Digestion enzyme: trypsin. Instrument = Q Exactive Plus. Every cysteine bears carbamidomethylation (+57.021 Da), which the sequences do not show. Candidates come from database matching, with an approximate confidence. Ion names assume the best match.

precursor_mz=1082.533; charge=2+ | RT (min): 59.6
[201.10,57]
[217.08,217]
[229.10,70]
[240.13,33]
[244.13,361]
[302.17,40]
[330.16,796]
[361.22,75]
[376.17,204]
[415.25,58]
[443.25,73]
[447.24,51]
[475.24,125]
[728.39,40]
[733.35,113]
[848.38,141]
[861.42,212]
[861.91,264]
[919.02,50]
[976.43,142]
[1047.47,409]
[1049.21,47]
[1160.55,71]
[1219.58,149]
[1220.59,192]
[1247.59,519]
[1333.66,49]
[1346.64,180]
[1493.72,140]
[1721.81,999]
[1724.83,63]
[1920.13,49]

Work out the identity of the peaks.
[(361.22, "y3 +SVR"), (733.35, "y6 +EQD"), (848.38, "y7 +D"), (976.43, "y8 +Q"), (1047.47, "y9 +A"), (1160.55, "y10 +L"), (1247.59, "y11 +S"), (1346.64, "y12 +V"), (1493.72, "y13 +F"), (1721.81, "y15 +PM"), (861.42, "y15^2+"), (217.08, "b2 +TD"), (330.16, "b3 +L"), (443.25, "b4 +I"), (302.17, "a3"), (415.25, "a4"), (201.10, "internal PM-28"), (229.10, "internal PM"), (376.17, "internal PMF"), (475.24, "internal PMFV"), (861.91, "y15^2+ 13C")]

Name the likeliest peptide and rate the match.
TDLIPMFVSLAQDEQDSVR (very high)

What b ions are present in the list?
b2, b3 and b4.

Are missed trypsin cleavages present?
The peptide contains none.